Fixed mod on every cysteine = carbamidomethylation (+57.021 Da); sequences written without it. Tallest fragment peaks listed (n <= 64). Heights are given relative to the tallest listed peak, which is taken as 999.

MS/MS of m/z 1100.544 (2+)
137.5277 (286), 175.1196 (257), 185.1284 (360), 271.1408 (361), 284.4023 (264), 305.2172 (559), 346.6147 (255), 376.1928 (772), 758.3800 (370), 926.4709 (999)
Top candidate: LAAQGWSSVVQM[Oxidation]PAPVADGSGR
Assignment confidence: 0.60
Fragment annotation:
y1 175.1196
b2 185.1284
int AAQ 271.1408
y4 376.1928
y8 758.3800
y10 926.4709

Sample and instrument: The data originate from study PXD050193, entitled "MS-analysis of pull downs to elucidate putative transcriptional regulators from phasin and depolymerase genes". Origin (species): Cupriavidus necator H16. Experimental condition: strain: Re2058/pCB113 (derived from H16); material: promoter pull-down eluate from crude protein extract; medium: mineral salts medium with canola oil and urea; treatment: promoter DNA pull-down. The digesting enzyme was trypsin. The data come from Q Exactive HF. These are deconvoluted peaks, so an ion of higher charge, the precursor included, can appear at its 1+ m/z.